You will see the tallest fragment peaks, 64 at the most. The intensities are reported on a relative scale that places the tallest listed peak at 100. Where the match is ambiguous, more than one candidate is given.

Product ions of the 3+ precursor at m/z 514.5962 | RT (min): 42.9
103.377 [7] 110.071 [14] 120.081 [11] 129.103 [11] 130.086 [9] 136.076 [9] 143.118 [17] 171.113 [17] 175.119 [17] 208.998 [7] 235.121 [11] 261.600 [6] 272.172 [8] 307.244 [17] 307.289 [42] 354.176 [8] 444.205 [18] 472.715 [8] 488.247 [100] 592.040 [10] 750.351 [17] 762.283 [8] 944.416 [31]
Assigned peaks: 175.12 y1 | 488.25 y4 | 444.21 y7(2+) | 944.42 y8 | 472.72 y8(2+) | 171.11 b2 | 143.12 a2 | 110.07 imm. H | 120.08 imm. F
Suggested sequence: LGLNSIGHFDPSER (good)
Mods: none; Calculated monoisotopic mass: 1540.7634 Da; Intensity explained: 58%; Bonds covered: 5 of 13; Observed mass: 1540.767 Da

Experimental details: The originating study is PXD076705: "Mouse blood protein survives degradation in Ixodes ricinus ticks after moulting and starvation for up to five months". Material from Ixodes ricinus was analysed. The study asks whether mouse blood proteins taken up by Ixodes ricinus larvae persist through moulting into nymphs and during later starvation, which is relevant to alpha-Gal sensitisation by ticks. Larvae were fed on mice and moulted into nymphs, and pooled nymphs were analysed at 0, 10 and 20 weeks of starvation. Unfed larvae served as the negative control. The sample: material: whole tick protein extract (pooled ticks). The digestion used trypsin. Mass spectrometer: Q Exactive HF. Fragmentation method: HCD.